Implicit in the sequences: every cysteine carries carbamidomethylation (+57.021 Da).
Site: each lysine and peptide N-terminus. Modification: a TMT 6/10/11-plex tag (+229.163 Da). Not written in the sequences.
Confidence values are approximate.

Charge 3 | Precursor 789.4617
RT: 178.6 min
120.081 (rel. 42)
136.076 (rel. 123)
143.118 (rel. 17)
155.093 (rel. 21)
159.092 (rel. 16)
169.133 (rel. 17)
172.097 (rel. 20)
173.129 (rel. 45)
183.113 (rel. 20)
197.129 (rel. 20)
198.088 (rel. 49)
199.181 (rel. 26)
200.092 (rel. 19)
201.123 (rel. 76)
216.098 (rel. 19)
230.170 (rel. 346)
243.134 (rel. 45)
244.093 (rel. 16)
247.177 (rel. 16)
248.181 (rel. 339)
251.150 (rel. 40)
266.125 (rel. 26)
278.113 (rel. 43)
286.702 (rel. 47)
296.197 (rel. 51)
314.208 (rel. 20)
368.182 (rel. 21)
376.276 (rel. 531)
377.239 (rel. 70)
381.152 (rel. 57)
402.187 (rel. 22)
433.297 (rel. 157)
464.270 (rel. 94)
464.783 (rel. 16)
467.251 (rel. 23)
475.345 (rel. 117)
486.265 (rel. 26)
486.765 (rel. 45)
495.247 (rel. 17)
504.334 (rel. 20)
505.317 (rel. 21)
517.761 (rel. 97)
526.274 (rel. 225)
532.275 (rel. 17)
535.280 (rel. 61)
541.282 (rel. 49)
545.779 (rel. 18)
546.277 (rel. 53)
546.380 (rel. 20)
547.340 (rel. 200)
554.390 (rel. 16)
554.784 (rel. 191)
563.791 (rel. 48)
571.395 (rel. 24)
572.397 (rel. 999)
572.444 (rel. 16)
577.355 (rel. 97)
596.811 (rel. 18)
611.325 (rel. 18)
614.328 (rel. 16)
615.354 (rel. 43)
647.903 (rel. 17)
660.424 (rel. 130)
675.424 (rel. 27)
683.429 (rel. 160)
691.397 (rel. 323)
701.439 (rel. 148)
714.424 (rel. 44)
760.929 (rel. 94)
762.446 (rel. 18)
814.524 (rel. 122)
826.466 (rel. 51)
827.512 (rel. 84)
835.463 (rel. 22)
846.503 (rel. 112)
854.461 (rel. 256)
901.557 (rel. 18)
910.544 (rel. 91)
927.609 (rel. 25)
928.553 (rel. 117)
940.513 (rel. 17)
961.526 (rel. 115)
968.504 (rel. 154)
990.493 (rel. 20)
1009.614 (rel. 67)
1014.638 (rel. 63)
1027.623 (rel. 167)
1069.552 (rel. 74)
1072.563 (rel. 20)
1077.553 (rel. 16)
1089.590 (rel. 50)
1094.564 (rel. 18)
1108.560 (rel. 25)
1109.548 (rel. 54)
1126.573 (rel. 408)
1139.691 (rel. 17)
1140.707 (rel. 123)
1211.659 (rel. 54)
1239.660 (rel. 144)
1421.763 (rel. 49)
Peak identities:
| m/z | ion |
|---|---|
| 376.28 | y1+ +K |
| 475.35 | y2+ +V |
| 572.40 | y3+ +P |
| 286.70 | y3++ |
| 701.44 | y4+ +E |
| 814.52 | y5+ +L |
| 927.61 | y6+ +I |
| 1014.64 | y7+ +S |
| 377.24 | b1+ +F |
| 464.27 | b2+ +S |
| 577.36 | b3+ +L |
| 691.40 | b4+ +N |
| 854.46 | b5+ +Y |
| 968.50 | b6+ +N |
| 1069.55 | b7+ +T |
| 1126.57 | b8+ +G |
| 1239.66 | b9+ +L |
| 554.39 | y3-H2O+ |
| 683.43 | y4-H2O+ |
| 1108.56 | b8-H2O+ |
| 1109.55 | b8-NH3+ |
| 1421.76 | b11-H2O+ |
| 826.47 | a5+ |
| 940.51 | a6+ |
| 1211.66 | a9+ |
| 169.13 | int(PV-CO) |
| 173.13 | int(SL-CO) |
| 183.11 | int(SL-H2O) |
| 197.13 | int(PV) |
| 198.09 | int(NT-H2O) |
| 201.12 | int(SL) |
| 216.10 | int(NT) |
| 243.13 | int(LE) |
| 278.11 | int(NY) |
| 296.20 | int(LIS-H2O) |
| 314.21 | int(LIS) |
| 120.08 | imm(F) |
| 136.08 | imm(Y) |
| 230.17 | whole tag |
Likeliest peptide: FSLNYNTGLISILEPVK - 0.99
PTMs: only the fixed ones; Chemical formula: C105[13C]8H182N22[15N]2O30; Theoretical neutral mass: 2365.3663 Da; Error: -1.3 ppm; Share of listed intensity explained: 59%; Organism: Homo sapiens; Neutral mass: 2365.363 Da; Order not shown by the fragments: none

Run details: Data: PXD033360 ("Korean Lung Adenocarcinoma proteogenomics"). Species of origin: Homo sapiens. Sample details: material: lung tissue; clinical group: never-smoker lung adenocarcinoma without EGFR or ALK alteration; extract: tryptic peptides, high-pH reversed-phase fraction, global proteome; fraction: 1. Digest: trypsin. Acquired on Q Exactive with HCD.